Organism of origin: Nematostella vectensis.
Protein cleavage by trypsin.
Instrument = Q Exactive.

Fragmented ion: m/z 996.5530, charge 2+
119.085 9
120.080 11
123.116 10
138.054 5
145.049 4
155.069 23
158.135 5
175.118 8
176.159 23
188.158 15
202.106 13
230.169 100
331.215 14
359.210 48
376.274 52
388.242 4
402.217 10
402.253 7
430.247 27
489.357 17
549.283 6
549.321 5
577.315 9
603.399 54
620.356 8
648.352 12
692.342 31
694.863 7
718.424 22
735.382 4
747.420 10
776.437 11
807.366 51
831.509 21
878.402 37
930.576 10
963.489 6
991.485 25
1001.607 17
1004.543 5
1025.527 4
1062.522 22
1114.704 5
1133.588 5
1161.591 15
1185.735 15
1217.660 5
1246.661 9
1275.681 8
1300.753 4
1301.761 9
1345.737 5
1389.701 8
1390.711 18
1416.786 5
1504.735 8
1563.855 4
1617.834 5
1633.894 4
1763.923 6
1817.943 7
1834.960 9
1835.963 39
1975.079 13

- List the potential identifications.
  [TMT6plex]-EAFDDAIAVLDNLK[TMT6plex] (confidence 0.99)

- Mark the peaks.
  230.17 [whole tag]; 603.40 [y3]; 376.27 [y1]; 807.37 [b5]; 359.21 [b1]; 878.40 [b6]; 692.34 [b4]; 430.25 [b2]; 991.49 [b7]; 1062.52 [b8]; 718.42 [y4]; 831.51 [y5]; 1001.61 [y7]; 489.36 [y2]; 1185.74 [y9]; 1161.59 [b9]; 331.22 [a1]; 120.08 [F immonium]; 930.58 [y6]; 577.32 [b3]; 1389.70 [b11]; 402.25 [a2]; 963.49 [a7]; 1114.70 [y8]; 549.32 [a3]; 1300.75 [y10]; 1633.89 [y13]

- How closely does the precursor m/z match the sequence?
  The theoretical value, m/z 996.5563, yields a relative error of -3.3 ppm.

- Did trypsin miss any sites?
  Zero.